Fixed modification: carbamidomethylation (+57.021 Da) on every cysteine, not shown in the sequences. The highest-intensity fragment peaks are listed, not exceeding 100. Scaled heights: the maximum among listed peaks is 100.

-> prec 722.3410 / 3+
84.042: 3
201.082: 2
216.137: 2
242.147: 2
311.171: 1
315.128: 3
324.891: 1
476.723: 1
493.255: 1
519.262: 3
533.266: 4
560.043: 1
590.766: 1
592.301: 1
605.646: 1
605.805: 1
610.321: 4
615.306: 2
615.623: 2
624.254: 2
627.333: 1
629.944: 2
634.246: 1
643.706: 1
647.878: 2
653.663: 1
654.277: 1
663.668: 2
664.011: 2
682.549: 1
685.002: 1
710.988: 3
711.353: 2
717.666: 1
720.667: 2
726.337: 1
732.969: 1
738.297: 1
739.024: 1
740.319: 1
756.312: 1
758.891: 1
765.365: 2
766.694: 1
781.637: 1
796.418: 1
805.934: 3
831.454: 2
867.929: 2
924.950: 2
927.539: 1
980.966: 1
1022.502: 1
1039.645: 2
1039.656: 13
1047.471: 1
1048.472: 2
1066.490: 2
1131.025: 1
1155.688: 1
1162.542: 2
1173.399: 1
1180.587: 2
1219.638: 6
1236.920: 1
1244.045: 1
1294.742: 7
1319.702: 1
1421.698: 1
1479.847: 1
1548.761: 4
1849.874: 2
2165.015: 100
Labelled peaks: {"1219.638": "y10", "610.321": "y10++", "1548.761": "y13", "867.929": "y14++", "924.950": "y15++", "2165.015": "precursor"}
Likeliest peptide: TSQNWDDVPDQIKDTFQK - weak

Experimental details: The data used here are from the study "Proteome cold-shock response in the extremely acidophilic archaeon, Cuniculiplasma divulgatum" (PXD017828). Sample organism: Cuniculiplasma divulgatum. The study asks how the acidophilic archaeon Cuniculiplasma divulgatum responds to a short cold shock. Triplicate exponential cultures grown at 37 °C were split; one half was placed at 0 °C for 3 h while the other half stayed at 37 °C, and intracellular proteomes were compared by label-free quantification. Sample details: strain: S5 (JCM 30642T); material: cells; medium: modified DSMZ medium 88. Protein digestion was performed with trypsin.